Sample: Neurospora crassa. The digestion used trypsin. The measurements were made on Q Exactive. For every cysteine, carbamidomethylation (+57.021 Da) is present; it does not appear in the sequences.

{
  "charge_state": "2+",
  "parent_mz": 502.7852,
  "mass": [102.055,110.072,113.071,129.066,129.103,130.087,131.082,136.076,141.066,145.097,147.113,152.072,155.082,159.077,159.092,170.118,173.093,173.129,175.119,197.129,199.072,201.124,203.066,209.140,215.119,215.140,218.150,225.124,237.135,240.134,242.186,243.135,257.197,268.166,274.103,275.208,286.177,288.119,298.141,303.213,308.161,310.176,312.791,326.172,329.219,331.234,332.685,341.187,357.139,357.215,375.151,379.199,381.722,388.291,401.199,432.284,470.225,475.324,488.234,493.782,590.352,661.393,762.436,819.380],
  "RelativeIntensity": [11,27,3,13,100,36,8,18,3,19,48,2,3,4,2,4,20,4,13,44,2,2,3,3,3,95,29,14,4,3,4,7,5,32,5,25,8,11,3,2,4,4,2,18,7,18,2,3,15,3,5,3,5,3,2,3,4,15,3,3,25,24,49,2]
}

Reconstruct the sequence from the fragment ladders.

The neutral mass of the precursor (m/z 502.7852, 2+) is 1003.556 Da.

The y ions, taken from the C-terminus, build up from water plus a proton (19.018):
y1 147.113: +128.095 = K
y2 275.208: +128.095 = K
y3 388.291: +113.083 = L/I
y4 475.324: +87.033 = S
y5 590.352: +115.028 = D
y6 661.393: +71.041 = A
y7 762.436: +101.043 = T
Delta mass, final y ion to intact peptide (MH+): 242.13 = a gap consistent with E + L/I, or K + N

The steps fix <242.13>TADSLKK, where a mass stands for residues that they leave open. Any L could be I.

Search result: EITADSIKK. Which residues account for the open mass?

Gap 242.13 -> EI (242.127)
The whole peptide comes to 1003.555 Da, against 1003.556 measured.

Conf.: very strong, 99%
What each peak is: 129.103: y_1-18, 215.140: a_2, 762.436: y_7, 147.113: y_1, 130.087: y_1-17, 268.166: internal-ITA-18, 590.352: y_5, 275.208: y_2, 661.393: y_6, 173.093: internal-TA, 145.097: internal-TA-28, 326.172: b_3-18, 475.324: y_4, 225.124: b_2-18, 288.119: internal-TAD, 102.055: a_1, 286.177: internal-ITA, 243.135: b_2, 329.219: internal-SIK, 257.197: y_2-18, 274.103: internal-ADS, 375.151: internal-TADS, 381.722: y_7^2+, 242.186: internal-IK, 173.129: internal-SI-28, 493.782: precursor-18^2+, 203.066: internal-DS, 388.291: y_3, 155.082: internal-TA-18, 201.124: internal-SI